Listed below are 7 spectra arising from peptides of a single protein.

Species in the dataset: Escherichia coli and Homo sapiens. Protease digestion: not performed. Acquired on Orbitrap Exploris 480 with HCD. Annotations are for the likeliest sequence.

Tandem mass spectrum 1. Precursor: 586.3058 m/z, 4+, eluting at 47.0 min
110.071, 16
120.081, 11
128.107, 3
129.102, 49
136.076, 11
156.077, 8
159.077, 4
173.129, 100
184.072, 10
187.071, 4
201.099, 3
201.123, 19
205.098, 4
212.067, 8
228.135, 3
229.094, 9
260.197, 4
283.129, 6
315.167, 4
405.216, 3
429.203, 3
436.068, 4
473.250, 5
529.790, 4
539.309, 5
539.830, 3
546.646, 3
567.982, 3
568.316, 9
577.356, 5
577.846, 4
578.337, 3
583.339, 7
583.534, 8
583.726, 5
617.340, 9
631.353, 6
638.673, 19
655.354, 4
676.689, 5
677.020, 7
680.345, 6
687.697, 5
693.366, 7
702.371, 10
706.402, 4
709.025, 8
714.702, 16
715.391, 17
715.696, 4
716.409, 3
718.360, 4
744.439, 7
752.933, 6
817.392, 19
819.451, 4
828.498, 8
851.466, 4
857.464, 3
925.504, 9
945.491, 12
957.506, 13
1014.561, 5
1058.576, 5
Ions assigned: 110.071 = H immonium | 136.076 = Y immonium | 156.077 = y1 | 173.129 = a2 | 201.099 = internal NN-CO | 201.123 = b2 | 228.135 = internal IN | 229.094 = internal NN | 315.167 = b3 | 473.250 = y7²⁺ | 529.790 = y8²⁺ | 539.309 = y4 | 567.982 = y13³⁺ | 638.673 = y15³⁺ | 676.689 = y16³⁺ | 677.020 = y16³⁺ isotope | 702.371 = y5 | 714.702 = y17³⁺ | 817.392 = y6 | 851.466 = y13²⁺ | 925.504 = y15-CH4SO²⁺ | 945.491 = y7 | 957.506 = y15²⁺ | 1058.576 = y8
Leading candidate: SINNPDM[Oxidation]RVQILKDYVRQH - 99%

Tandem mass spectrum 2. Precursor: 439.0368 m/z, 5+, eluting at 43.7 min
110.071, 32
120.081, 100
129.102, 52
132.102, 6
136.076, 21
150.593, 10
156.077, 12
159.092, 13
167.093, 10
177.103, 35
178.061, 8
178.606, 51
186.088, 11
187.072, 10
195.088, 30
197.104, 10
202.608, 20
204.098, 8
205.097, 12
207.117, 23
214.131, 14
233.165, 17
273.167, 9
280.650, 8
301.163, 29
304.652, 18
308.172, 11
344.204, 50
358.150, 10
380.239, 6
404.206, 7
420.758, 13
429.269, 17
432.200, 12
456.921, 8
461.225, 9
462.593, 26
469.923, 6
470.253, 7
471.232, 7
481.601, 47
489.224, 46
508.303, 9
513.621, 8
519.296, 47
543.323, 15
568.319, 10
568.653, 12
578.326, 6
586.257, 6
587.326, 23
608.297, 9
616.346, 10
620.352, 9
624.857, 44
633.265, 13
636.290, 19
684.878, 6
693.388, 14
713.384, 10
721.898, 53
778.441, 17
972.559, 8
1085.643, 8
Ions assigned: 110.071 = H immonium | 120.081 = F immonium | 136.076 = Y immonium | 167.093 = internal GH-CO | 177.103 = internal GF-CO | 186.088 = y2-H2O | 187.072 = y2-NH3 | 195.088 = internal GH | 197.104 = b2-NH3 | 204.098 = y2 | 205.097 = internal GF | 214.131 = b2 | 273.167 = a3 | 301.163 = b3 | 308.172 = internal IGH | 358.150 = internal GHY | 404.206 = a4 | 420.758 = y7-NH3²⁺ | 429.269 = y7²⁺ | 432.200 = b4 | 462.593 = y11³⁺ | 471.232 = internal IGHY | 481.601 = y12³⁺ | 489.224 = b5 | 519.296 = y13³⁺ | 543.323 = y9²⁺ | 568.319 = y14³⁺ | 568.653 = y14³⁺ isotope | 587.326 = y15³⁺ | 608.297 = a6 | 616.346 = y10-NH3²⁺ | 624.857 = y10²⁺ | 636.290 = b6 | 684.878 = y11-NH3²⁺ | 693.388 = y11²⁺ | 713.384 = y12-NH3²⁺ | 721.898 = y12²⁺ | 778.441 = y13²⁺ | 972.559 = y8 | 1085.643 = y9
Leading candidate: GRSMGFIGHYLDQKRLKQG - 99%

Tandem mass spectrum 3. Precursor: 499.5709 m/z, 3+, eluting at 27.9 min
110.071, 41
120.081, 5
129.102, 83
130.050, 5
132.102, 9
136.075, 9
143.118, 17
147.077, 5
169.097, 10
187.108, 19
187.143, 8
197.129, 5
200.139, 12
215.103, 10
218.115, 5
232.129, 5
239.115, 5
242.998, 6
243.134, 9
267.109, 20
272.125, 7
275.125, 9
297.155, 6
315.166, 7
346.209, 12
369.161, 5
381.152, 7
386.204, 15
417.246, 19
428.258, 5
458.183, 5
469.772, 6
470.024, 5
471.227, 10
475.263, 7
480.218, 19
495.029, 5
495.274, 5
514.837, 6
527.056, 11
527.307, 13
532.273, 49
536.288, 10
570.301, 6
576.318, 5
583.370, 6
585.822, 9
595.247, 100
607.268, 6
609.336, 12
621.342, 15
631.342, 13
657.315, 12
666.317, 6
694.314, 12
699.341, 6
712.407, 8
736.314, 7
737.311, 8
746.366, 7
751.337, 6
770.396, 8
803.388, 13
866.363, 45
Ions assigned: 110.071 = H immonium | 130.050 = y1-NH3 | 147.077 = y1 | 187.108 = internal VD-CO | 200.139 = internal AK | 215.103 = internal VD | 218.115 = y2 | 239.115 = a2 | 267.109 = b2 | 272.125 = internal GVD | 315.166 = internal DAK | 346.209 = y3 | 381.152 = b4 | 386.204 = internal DAKA | 417.246 = y4 | 480.218 = b5 | 532.273 = y5 | 595.247 = b6 | 631.342 = y6 | 666.317 = a7 | 694.314 = b7 | 746.366 = y7 | 751.337 = b8 | 803.388 = y8 | 866.363 = b9
Leading candidate: HEGGVDVGDVDAKAQ - 99%

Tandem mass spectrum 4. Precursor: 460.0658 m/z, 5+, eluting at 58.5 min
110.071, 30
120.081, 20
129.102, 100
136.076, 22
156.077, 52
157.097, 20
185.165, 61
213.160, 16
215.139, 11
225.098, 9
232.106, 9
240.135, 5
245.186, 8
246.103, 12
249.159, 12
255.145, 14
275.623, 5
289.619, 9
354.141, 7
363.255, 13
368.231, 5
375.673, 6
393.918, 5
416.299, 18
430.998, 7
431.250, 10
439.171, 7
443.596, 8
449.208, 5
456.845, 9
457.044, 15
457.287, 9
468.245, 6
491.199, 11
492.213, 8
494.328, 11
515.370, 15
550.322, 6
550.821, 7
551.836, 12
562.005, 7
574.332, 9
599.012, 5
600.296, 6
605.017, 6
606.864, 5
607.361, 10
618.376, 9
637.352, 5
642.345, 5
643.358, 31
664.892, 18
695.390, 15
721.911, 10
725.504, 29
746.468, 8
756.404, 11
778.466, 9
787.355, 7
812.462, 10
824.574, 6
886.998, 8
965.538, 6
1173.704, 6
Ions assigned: 110.071 = H immonium | 156.077 = y1 | 185.165 = a2 | 213.160 = b2 | 255.145 = y2 | 368.231 = y3 | 443.596 = y11³⁺ | 494.328 = y8²⁺ | 551.836 = y9²⁺ | 562.005 = y14³⁺ | 605.017 = y15³⁺ | 607.361 = y10-H2O²⁺ | 618.376 = y5 | 643.358 = y16³⁺ | 664.892 = y11²⁺ | 695.390 = y18³⁺ | 721.911 = y12²⁺ | 746.468 = y6 | 778.466 = y13²⁺
Leading candidate: LVGVDEKLNPEDIKKHLLVH - 99%
Looks chimeric with: SHEHSPSDLEAHFVPLVKRL, 5+, precursor 460.45. Ions: 225.098 = b2 | 354.141 = b3 | 416.299 = y3 | 491.199 = b4 | 515.370 = y4 | 725.504 = y6 | 824.574 = y7

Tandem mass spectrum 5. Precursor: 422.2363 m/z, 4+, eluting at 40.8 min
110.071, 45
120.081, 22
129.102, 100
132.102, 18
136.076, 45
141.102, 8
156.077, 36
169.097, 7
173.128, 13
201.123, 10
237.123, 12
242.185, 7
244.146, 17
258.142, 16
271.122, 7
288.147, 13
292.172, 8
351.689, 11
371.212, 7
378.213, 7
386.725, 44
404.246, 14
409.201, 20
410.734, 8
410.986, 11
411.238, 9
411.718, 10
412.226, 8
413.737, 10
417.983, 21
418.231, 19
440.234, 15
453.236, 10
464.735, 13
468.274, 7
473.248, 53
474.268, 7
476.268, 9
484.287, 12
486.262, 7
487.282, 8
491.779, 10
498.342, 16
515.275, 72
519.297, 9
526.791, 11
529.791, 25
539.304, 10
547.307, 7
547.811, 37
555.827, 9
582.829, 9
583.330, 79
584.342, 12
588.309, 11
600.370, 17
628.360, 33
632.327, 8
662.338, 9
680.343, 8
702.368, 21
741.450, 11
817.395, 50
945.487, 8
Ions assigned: 110.071 = H immonium | 136.076 = Y immonium | 156.077 = y1 | 242.185 = internal LK | 258.142 = b4²⁺ | 271.122 = b2-NH3 | 288.147 = b2 | 351.689 = y5²⁺ | 409.201 = y6²⁺ | 417.983 = prec-NH3⁴⁺ | 418.231 = prec-NH3⁴⁺ isotope | 440.234 = y3 | 464.735 = y7-NH3²⁺ | 468.274 = b11³⁺ | 473.248 = y7²⁺ | 487.282 = a4 | 515.275 = b4 | 529.791 = y8²⁺ | 539.304 = y4 | 628.360 = b5 | 702.368 = y5 | 741.450 = b6 | 817.395 = y6 | 945.487 = y7
Leading candidate: MRVQILKDYVRQH - 99%

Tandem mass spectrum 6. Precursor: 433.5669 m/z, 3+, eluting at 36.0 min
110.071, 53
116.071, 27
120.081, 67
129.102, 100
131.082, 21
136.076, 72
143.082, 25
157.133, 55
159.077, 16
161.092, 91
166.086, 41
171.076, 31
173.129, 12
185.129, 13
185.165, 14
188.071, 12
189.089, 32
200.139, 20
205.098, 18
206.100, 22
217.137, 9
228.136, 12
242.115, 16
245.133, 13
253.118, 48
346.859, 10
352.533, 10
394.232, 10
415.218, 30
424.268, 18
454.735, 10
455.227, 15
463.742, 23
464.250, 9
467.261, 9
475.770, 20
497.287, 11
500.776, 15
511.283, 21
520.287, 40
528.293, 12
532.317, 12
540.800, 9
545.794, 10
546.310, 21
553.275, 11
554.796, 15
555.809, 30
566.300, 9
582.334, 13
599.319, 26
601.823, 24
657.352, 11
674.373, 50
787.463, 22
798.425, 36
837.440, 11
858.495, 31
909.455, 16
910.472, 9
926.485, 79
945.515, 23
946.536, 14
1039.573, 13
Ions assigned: 120.081 = F immonium | 136.076 = Y immonium | 161.092 = a2 | 171.076 = b2-H2O | 189.089 = b2 | 242.115 = b3-H2O | 253.118 = y2 | 455.227 = y7-NH3²⁺ | 463.742 = y7²⁺ | 520.287 = y8²⁺ | 555.809 = y9²⁺ | 599.319 = y10²⁺ | 798.425 = y6 | 909.455 = y7-NH3 | 926.485 = y7 | 1039.573 = y8
Leading candidate: TSAIQNRFKYA - 99%

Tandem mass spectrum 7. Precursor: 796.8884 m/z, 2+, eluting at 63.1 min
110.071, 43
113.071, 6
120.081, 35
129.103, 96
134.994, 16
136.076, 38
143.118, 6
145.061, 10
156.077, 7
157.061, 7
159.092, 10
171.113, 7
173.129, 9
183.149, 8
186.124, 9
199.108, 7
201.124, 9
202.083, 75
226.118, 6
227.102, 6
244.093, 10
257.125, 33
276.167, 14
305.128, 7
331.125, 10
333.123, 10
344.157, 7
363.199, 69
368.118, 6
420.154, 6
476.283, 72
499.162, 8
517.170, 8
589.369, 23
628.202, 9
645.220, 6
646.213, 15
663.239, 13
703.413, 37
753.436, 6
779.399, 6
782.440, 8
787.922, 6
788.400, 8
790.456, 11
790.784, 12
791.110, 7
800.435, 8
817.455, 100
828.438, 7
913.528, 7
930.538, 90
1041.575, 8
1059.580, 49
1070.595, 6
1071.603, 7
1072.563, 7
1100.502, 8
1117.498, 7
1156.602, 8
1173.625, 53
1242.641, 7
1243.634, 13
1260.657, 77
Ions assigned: 145.061 = b2 | 173.129 = internal IS-CO | 201.124 = internal IS | 202.083 = b3 | 244.093 = internal NE | 276.167 = y2 | 305.128 = a4 | 331.125 = internal SNE | 333.123 = b4 | 363.199 = y3 | 420.154 = b5 | 476.283 = y4 | 517.170 = b6-NH3 | 589.369 = y5 | 646.213 = b7-NH3 | 663.239 = b7 | 703.413 = y6 | 800.435 = y7-NH3 | 817.455 = y7 | 930.538 = y8 | 1041.575 = y9-H2O | 1059.580 = y9 | 1117.498 = b11 | 1156.602 = y10-NH3 | 1173.625 = y10 | 1242.641 = y11-H2O | 1243.634 = y11-NH3 | 1260.657 = y11
Leading candidate: SGGMSNELNNIISRT - 99%

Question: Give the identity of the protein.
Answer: ATP-citrate synthase (ACLY, P53396, Homo sapiens).

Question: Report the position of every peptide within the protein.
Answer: TSAIQNRFKYA (22-32), HEGGVDVGDVDAKAQ (136-150), LVGVDEKLNPEDIKKHLLVH (153-172), SGGMSNELNNIISRT (663-677), SINNPDMRVQILKDYVRQH (979-997), MRVQILKDYVRQH (985-997), GRSMGFIGHYLDQKRLKQG (1064-1082).

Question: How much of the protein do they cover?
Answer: Covered residues: 99/1101 (9%).